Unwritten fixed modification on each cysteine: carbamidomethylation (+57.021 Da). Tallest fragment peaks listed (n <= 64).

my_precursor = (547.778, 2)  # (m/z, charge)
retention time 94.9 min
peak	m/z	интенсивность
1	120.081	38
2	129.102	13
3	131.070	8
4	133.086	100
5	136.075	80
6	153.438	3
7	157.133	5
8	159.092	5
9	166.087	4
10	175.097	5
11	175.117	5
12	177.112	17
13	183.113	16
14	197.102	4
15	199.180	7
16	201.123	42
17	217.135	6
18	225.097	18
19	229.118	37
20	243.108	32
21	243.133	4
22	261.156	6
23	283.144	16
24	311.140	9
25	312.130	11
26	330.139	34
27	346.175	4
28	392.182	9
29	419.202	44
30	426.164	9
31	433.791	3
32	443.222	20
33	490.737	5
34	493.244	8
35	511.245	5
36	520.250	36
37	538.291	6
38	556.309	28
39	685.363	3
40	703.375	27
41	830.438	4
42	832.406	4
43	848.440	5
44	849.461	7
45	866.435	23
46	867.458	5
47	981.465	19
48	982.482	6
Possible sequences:
* LDYFLLSHS [confident]
PTMs: none
Molecular formula: C52H75N11O15
Calculated monoisotopic mass: 1093.5444 Da
Intensity explained: 57%
Precursor neutral mass: 1093.541 Da
Order not shown by the fragments: H8-S9
Peaks accounted for: y2 at 243.108; y3 at 330.139; y4 at 443.222; y5 at 556.309; y6 at 703.375; y7 at 866.435; y8 at 981.465; b2 at 229.118; b3 at 392.182; y2-H2O at 225.097; y3-H2O at 312.130; y5-H2O at 538.291; y6-H2O at 685.363; a2 at 201.123; int(YF-CO) at 283.144; int(YF) at 311.140; int(DYF) at 426.164; immonium F at 120.081; immonium Y at 136.075

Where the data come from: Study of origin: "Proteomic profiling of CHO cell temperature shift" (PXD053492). The sample was taken from Cricetulus griseus. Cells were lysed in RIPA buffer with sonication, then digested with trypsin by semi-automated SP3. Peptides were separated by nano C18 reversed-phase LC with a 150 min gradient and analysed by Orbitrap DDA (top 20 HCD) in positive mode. The sample: strain: CHO-K1 (monoclonal antibody producing); material: cells; medium: SFM-II; treatment: 37 °C (no shift). The peptides result from digestion with trypsin. The fragmentation method was HCD, and the measurements were made on Orbitrap Eclipse.